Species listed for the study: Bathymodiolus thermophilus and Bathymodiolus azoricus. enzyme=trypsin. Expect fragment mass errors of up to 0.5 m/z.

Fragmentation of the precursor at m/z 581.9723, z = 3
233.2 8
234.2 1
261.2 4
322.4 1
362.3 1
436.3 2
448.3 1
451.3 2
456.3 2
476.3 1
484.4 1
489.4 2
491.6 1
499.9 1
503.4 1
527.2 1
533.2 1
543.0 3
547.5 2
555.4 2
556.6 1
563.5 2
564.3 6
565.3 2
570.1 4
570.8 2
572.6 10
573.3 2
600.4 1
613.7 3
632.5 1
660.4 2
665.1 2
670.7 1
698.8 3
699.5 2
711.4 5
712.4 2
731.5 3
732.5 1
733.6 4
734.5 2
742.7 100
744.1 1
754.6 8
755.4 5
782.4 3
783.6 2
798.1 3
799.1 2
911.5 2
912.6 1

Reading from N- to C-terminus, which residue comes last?
That is lysine (K).

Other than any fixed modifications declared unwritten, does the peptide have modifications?
No, none to report.

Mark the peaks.
742.7: y15 2+ | 261.2: b2 | 233.2: a2

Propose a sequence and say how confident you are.
FISGNGGTQHIVSDALK, probability 0.99

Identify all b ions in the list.
b2.

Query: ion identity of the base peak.
m/z 742.7 is due to y15 2+, that is, the last 15 residues (SGNGGTQHIVSDALK), charge 2+.

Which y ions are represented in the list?
y15.